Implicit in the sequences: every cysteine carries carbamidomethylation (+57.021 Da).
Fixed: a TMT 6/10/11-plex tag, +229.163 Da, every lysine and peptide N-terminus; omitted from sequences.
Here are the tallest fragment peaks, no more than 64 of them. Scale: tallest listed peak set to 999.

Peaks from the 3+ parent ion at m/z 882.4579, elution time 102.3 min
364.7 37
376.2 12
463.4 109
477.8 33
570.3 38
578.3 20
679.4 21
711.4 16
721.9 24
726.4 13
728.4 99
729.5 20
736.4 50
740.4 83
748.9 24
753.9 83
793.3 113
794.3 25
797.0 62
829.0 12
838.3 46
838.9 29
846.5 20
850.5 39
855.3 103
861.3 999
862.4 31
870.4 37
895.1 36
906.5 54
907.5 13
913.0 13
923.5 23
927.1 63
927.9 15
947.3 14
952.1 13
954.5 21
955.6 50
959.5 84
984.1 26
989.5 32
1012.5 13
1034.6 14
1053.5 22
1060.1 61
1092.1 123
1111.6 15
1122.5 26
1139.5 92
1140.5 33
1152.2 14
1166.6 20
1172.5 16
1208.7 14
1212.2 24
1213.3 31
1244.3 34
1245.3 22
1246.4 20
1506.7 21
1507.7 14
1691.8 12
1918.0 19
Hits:
1. LNRDPEGQPGGELM(+15.99)LGGTDSK | high
Mods: oxidation on M14
Error: -0.5 ppm
Intensity explained: 77%
Bond coverage: 11 of 20
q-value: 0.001
Precursor neutral mass: 2644.352 Da
Identified fragments: 463.4: y2 | 578.3: y3 | 679.4: y4 | 736.4: y5 | 793.3: y6 | 906.5: y7 | 1053.5: y8 | 1166.6: y9 | 1506.7: y13 | 753.9: y13^2 | 1691.8: y15 | 846.5: y15^2 | 1918.0: y17 | 959.5: y17^2 | 728.4: b4 | 364.7: b4^2 | 954.5: b6 | 477.8: b6^2 | 1139.5: b8 | 570.3: b8^2 | 740.4: b12^2 | 797.0: b13^2 | 870.4: b14^2 | 927.1: b15^2 | 955.6: b16^2 | 984.1: b17^2 | 1092.1: b19^2 | 1122.5: b8-17 | 861.3: b14-18^2 | 729.5: b4 isotope | 794.3: y6 isotope | 907.5: y7 isotope | 1140.5: b8 isotope | 1507.7: y13 isotope

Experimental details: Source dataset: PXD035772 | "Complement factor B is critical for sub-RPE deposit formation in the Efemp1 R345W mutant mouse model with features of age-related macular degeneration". In terms of species, the sample is from Mus musculus. Proteins were proteolysed with trypsin. Which instrument and fragmentation? Orbitrap Fusion Lumos and CID. Low-resolution MS/MS; allow 0.5 m/z on fragment masses.